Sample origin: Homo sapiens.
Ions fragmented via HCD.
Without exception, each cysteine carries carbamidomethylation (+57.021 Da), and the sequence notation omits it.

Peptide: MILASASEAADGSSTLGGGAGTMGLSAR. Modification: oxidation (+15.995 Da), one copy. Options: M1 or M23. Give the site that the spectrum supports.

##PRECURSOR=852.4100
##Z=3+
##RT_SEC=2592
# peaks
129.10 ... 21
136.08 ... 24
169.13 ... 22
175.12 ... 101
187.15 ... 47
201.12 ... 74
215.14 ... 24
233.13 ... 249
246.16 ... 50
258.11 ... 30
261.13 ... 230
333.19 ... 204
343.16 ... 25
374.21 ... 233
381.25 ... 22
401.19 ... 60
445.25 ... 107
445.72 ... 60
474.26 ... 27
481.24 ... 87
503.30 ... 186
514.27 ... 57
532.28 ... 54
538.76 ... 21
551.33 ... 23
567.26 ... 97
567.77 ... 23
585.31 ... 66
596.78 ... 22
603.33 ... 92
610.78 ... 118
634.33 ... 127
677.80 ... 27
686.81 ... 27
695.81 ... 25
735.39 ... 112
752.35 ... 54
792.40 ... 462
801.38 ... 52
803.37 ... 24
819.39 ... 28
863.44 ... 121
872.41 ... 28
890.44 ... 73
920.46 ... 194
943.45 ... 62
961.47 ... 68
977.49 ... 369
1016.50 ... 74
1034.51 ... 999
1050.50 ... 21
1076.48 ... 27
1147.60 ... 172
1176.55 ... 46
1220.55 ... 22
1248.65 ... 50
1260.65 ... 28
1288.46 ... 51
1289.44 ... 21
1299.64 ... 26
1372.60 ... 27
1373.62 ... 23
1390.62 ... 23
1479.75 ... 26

M1 carries the modification: M[+15.9949]ILASASEAADGSSTLGGGAGTMGLSAR. Modification at M1 explains y8 at 792.40, y11 at 977.49 and y12 at 1034.51; modification at M23 does not.

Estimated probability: 99%
Peak assignments: y1 175.12, y2 246.16, y3 333.19, y5 503.30, y6 634.33, y7 735.39, y8 792.40, y9 863.44, y10 920.46, y11 977.49, y12 1034.51, y13 1147.60, y14 1248.65, y17 1479.75, b2 261.13, b3 374.21, b4 445.25, b5 532.28, b6 603.33, b8 819.39, b9 890.44, b10 961.47, b13 1220.55, y12-H2O 1016.50, b4-CH4SO 381.25, b5-H2O 514.27, b6-H2O 585.31, b8-H2O 801.38, b10-H2O 943.45, b15-H2O 1390.62, a2 233.13, TL-CO internal 187.15, LS internal 201.12, TL internal 215.14, AAD internal 258.11